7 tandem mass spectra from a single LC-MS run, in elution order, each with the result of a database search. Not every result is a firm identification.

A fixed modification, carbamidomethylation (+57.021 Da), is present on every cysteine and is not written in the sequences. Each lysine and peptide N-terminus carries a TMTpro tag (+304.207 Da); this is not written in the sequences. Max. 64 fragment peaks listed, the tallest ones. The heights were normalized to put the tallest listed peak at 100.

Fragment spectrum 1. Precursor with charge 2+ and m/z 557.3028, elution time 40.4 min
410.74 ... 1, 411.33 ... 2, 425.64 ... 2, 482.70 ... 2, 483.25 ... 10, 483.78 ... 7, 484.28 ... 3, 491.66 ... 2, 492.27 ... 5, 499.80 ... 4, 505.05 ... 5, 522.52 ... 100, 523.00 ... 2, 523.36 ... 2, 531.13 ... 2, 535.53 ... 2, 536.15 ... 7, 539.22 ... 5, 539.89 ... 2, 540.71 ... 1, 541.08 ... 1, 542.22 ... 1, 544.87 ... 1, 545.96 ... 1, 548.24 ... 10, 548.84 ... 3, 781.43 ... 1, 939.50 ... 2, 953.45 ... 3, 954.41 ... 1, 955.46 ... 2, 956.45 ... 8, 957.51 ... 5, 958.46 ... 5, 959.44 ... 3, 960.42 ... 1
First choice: GFSANSAR
Assignment confidence: 35%
Identified fragments: prec-H2O++ 548.24

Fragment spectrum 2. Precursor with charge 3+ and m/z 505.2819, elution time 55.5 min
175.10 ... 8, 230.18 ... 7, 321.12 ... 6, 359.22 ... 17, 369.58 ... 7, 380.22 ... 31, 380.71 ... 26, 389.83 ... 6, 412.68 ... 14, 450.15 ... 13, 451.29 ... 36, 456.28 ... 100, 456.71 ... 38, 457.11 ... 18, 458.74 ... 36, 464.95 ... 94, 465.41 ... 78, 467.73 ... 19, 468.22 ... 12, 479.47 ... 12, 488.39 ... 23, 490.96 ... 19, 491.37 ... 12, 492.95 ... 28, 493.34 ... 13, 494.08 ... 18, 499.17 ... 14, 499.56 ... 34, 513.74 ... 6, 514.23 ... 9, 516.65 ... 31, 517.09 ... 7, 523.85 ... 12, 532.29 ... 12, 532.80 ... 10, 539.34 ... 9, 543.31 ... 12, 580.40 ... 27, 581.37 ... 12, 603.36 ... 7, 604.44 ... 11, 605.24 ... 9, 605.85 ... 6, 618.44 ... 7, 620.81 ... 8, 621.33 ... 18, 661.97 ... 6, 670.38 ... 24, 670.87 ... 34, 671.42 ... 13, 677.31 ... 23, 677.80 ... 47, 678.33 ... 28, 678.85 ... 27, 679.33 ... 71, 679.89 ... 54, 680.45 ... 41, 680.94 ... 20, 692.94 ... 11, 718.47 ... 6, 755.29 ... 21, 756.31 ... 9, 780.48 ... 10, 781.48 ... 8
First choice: SFTDRDLTVR
Assignment confidence: 70%
Identified fragments: y1 175.10 | y6++ 380.22 | b5++ 456.28 | y4 or y8++ 488.39 | prec-H2O+++ 499.56 | b6++ 513.74 | b2 539.34 | y5 603.36 | b8++ 620.81 | b9++ 670.38 | b4 755.29 | b4 isotope 756.31

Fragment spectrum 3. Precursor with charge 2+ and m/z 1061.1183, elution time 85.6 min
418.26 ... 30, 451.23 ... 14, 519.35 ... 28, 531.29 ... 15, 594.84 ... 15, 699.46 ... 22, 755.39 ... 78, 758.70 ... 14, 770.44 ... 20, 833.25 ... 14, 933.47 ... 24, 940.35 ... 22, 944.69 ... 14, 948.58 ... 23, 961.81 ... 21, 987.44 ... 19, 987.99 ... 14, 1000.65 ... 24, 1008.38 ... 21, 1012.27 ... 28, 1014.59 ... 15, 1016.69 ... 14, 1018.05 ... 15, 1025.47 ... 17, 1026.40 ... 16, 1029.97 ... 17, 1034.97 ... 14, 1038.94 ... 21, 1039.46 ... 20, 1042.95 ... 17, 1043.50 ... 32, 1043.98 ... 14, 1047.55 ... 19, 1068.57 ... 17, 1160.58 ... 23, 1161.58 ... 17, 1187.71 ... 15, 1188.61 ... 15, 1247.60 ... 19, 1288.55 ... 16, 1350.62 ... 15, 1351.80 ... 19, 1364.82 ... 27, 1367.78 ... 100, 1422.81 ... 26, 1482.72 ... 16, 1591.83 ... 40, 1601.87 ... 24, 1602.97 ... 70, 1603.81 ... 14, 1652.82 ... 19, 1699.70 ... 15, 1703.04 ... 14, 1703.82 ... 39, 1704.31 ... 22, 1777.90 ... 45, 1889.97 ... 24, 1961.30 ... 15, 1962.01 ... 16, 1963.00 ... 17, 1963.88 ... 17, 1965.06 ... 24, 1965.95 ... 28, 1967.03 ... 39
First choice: unknown

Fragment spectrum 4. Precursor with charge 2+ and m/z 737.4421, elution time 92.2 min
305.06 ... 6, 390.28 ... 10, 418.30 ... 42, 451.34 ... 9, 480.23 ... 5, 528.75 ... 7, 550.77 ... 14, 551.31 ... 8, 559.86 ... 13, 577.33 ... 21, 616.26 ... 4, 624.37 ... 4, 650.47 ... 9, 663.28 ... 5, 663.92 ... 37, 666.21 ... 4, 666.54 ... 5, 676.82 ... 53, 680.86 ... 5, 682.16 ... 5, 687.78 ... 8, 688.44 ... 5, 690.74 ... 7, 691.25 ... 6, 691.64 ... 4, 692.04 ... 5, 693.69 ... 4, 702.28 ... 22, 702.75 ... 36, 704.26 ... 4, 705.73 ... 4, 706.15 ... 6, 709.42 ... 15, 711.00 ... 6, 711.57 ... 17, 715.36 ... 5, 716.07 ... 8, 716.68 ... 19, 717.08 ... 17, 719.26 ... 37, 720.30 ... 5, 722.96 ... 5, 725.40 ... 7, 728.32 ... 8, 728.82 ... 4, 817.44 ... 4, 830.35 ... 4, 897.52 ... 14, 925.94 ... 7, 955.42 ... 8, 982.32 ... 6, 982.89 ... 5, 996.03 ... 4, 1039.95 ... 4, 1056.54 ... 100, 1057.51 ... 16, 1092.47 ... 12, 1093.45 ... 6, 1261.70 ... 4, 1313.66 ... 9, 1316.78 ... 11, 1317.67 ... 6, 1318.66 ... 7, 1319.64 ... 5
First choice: no peptide assigned

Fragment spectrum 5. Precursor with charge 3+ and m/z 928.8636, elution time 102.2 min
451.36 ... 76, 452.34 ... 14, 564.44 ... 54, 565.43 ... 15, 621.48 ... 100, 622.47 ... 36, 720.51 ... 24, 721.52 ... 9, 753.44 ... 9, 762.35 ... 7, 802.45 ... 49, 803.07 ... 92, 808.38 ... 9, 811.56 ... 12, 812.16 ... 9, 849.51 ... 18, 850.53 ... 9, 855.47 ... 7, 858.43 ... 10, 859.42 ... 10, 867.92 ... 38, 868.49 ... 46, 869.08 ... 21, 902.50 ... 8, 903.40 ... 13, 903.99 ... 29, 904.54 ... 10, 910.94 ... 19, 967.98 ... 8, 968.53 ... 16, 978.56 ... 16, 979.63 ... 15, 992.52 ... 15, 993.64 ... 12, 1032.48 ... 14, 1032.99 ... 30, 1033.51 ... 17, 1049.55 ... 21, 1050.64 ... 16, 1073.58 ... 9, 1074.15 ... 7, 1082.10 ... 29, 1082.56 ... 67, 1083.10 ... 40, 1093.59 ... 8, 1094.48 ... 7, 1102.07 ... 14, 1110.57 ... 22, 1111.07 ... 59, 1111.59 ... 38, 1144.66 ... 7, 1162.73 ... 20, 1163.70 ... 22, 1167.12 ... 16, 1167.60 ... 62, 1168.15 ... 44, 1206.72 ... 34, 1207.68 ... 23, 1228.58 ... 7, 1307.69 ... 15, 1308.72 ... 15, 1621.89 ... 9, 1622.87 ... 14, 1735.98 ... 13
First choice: none found

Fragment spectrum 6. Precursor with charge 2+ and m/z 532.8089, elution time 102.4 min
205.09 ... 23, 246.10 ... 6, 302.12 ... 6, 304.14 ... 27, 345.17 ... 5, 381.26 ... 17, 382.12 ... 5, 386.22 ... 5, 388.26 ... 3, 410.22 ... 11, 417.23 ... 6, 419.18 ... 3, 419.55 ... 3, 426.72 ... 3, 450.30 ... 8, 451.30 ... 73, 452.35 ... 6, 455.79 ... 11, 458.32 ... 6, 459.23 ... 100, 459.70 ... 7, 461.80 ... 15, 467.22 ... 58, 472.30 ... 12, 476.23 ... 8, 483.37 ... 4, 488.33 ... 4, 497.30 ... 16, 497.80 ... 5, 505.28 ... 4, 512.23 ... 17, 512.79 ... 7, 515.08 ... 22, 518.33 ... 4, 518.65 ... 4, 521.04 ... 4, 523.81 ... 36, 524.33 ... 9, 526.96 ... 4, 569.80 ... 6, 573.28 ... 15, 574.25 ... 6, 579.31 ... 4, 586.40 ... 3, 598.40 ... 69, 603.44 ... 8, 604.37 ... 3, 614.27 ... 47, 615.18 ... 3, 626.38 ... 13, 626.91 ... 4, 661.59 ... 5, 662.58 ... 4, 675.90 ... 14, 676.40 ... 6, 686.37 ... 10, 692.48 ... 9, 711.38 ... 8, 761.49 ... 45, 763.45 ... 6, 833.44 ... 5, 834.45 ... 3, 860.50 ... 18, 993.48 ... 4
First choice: none found

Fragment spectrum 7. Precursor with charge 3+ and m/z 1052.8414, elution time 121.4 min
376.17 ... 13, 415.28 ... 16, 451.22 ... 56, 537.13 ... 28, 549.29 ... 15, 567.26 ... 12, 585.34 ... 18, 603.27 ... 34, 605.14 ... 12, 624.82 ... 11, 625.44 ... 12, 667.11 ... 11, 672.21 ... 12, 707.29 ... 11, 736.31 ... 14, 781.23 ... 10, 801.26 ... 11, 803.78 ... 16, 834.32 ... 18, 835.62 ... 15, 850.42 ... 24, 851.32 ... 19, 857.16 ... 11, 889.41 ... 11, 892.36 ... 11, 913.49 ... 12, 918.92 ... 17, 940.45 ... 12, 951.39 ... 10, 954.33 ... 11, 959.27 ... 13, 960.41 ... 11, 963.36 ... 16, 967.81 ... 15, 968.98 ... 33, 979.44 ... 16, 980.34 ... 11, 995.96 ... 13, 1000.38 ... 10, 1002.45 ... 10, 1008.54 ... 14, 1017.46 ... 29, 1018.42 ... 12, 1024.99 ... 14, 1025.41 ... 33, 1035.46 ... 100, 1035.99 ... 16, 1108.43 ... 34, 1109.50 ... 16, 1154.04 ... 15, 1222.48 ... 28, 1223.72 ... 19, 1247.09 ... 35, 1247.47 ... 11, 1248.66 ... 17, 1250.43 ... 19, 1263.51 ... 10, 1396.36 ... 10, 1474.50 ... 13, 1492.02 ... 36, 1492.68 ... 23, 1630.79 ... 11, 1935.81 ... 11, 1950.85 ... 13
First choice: none found

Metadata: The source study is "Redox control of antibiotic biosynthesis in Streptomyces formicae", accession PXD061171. Sample source (organism): Streptomyces formicae. Recorded for this sample: material: whole-cell biomass; medium: SFM agar; time: 5 days growth. Protease for the digest: trypsin. Instrument and fragmentation method: Orbitrap Eclipse, CID. The fragment scans are low resolution (about ±0.5 m/z).